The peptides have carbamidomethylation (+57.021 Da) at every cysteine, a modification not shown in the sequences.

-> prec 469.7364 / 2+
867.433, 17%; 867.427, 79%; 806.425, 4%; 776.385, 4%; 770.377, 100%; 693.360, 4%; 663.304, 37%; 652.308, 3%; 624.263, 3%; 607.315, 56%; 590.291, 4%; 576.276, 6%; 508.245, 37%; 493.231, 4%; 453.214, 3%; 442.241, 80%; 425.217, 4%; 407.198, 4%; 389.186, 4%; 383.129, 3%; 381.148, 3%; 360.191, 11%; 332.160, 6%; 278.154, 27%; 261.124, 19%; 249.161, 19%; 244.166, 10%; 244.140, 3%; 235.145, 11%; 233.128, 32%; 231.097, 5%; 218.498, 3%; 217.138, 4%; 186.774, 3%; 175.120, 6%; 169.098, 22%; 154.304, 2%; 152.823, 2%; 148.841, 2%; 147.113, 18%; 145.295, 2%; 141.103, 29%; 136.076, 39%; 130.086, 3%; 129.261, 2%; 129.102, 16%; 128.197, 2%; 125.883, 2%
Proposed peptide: APYVTEMK, probability 0.99
Chemical formula: C42H67N9O13S
Calculated mass: 937.4579 Da
Share of listed intensity explained: 64%
Bond coverage: 7 of 7
Measured neutral mass: 937.458 Da
Order taken from the database: none
Peak labels: 129.102 -> y1-18, 130.086 -> y1-17, 136.076 -> Y immonium, 141.103 -> a2, 147.113 -> y1, 169.098 -> b2, 231.097 -> TE internal, 261.124 -> y2-17, 278.154 -> y2, 332.160 -> b3, 360.191 -> PYV internal, 389.186 -> y3-18, 407.198 -> y3, 425.217 -> y7-18^2, 493.231 -> YVTE internal, 508.245 -> y4, 590.291 -> y5-17, 607.315 -> y5, 770.377 -> y6, 867.427 -> y7

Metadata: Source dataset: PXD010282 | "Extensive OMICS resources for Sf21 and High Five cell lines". Species listed for the study: Spodoptera frugiperda and Trichoplusia ni. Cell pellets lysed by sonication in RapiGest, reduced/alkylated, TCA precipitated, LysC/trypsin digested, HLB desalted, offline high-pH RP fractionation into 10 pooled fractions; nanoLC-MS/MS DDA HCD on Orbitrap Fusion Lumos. Sample conditions: strain: High Five; material: cells; extract: tryptic peptides, high pH reversed-phase prefractionated; method: MaxQuant Andromeda peak list, HCD FTMS. Digestion was done with trypsin. Peaks come from MaxQuant's processed lists, in which most multiply charged fragments are given as 1+.